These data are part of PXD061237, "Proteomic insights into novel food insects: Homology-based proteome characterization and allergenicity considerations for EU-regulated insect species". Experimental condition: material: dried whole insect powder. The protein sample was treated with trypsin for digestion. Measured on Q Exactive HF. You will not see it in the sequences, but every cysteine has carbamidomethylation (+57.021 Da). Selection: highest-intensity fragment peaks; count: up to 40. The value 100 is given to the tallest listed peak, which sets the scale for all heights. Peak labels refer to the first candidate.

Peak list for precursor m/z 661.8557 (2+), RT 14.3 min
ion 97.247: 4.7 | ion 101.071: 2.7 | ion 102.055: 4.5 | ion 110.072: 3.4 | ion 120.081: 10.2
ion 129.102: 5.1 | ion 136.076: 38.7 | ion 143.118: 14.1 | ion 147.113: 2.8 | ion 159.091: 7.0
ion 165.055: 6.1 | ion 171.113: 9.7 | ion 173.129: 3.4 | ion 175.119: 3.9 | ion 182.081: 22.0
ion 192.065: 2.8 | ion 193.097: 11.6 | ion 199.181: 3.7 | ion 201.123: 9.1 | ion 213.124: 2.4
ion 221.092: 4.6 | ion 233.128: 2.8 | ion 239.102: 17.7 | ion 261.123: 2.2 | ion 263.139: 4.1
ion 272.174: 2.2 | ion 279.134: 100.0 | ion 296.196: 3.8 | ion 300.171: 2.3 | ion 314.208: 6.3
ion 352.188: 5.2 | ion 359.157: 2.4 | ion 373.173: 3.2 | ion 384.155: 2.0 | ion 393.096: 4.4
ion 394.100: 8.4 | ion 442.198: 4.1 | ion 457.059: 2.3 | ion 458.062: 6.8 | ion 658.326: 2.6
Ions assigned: {"136.08": "imm. Y", "143.12": "a(2)", "159.09": "imm. W", "171.11": "b(2)", "182.08": "y(1)", "221.09": "y(2)-H2O", "239.10": "y(2)", "296.20": "internal-ISL-H2O", "314.21": "internal-ISL", "352.19": "y(3)", "373.17": "b(4)", "658.33": "b(6)"}
ID: GISDVWISLLGY (prob. 0.50) / GISDVWISLIGY (prob. 0.50)
Leucine and isoleucine cannot be told apart here.
Measured neutral mass: 1321.697 Da